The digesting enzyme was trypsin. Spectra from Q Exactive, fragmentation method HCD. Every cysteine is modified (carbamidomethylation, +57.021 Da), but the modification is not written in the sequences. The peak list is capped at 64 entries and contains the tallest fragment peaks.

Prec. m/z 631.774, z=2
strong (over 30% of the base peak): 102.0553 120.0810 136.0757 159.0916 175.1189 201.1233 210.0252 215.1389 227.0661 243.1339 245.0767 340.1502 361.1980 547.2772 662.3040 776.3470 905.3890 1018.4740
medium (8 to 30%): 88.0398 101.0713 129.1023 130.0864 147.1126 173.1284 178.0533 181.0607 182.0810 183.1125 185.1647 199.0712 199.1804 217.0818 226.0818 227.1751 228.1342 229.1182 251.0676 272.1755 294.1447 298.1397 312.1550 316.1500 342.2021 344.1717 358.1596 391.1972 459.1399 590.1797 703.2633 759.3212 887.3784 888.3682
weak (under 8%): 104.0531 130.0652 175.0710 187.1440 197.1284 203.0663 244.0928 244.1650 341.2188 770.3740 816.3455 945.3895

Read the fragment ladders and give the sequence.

Precursor: m/z 631.774; charge: 2+; neutral mass: 1261.533 Da.

y series | from C-terminus | start H2O + H+ (19.018):
y1 175.1189: +156.1011 = R
y2 361.1980: +186.0791 = W
y3 547.2772: +186.0792 = W
y4 662.3040: +115.0268 = D
y5 776.3470: +114.0430 = N
y6 905.3890: +129.0420 = E
y7 1018.4740: +113.0850 = L/I
Interval from the last y ion to the full peptide (MH+): 244.07 = a gap consistent with D + E

The b ions, taken from the N-terminus, build up from a proton (1.007):
b2 245.0767: +244.0694 = a gap consistent with D + E, or M(+15.99) + P
b3 358.1596: +113.0829 = L/I

From these steps alone: <244.0694>LENDWWR. L = Leu or Ile.

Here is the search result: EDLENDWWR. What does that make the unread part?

244.0694 Da is ED, whose residues add up to 244.070.
Total: 1261.536 Da calculated, 1261.533 Da from the precursor.

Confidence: almost certain
Annotated peaks:
| m/z | ion |
|---|---|
| 776.3470 | y5 |
| 547.2772 | y3 |
| 175.1189 | y1 |
| 245.0767 | b2 |
| 905.3890 | y6 |
| 361.1980 | y2 |
| 102.0553 | a1 |
| 201.1233 | DL-CO internal |
| 243.1339 | LE internal |
| 662.3040 | y4 |
| 227.0661 | b2-H2O |
| 159.0916 | imm. W |
| 340.1502 | b3-H2O |
| 1018.4740 | y7 |
| 215.1389 | LE-CO internal |
| 217.0818 | a2 |
| 229.1182 | DL internal |
| 888.3682 | y6-NH3 |
| 887.3784 | y6-H2O |
| 759.3212 | y5-NH3 |
| 358.1596 | b3 |
| 344.1717 | y2-NH3 |
| 88.0398 | imm. D |
| 226.0818 | EN-H2O internal |
| 244.0928 | EN internal |